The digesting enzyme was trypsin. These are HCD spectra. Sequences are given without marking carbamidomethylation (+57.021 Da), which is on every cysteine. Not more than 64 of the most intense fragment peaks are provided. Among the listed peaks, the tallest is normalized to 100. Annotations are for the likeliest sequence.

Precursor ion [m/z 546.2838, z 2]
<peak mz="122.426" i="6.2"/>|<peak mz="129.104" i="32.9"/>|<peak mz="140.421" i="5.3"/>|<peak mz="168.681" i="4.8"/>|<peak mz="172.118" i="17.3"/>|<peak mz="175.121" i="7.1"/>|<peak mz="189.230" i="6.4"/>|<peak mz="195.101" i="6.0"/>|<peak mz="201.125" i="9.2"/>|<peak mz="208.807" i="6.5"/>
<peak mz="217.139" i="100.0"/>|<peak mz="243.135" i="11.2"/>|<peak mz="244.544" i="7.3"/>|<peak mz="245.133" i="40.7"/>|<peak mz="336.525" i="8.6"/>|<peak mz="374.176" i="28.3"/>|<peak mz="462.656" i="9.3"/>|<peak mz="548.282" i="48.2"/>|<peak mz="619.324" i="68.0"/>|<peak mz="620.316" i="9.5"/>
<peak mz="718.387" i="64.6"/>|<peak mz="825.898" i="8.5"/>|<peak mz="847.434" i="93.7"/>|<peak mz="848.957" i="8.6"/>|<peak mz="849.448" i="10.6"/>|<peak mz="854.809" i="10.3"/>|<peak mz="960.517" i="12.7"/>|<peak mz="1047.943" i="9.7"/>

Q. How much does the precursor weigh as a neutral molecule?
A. It comes to 1090.553 Da, via (m/z − 1.00728) × 2.

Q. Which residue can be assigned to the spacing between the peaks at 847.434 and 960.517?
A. The gap comes to 113.083. The residue that fits is leucine or isoleucine (L/I), residue mass 113.084.

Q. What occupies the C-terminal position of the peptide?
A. R, arginine.

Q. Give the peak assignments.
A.
175.121: y1 +R
548.282: y5
619.324: y6 +A
718.387: y7 +V
847.434: y8 +Q(+0.98)
960.517: y9 +L
245.133: b2 +ML
374.176: b3 +Q(+0.98)
217.139: a2
243.135: internal-LQ(+0.98)

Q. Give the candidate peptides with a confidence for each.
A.
1. MLQ(+0.98)VASQASR 99%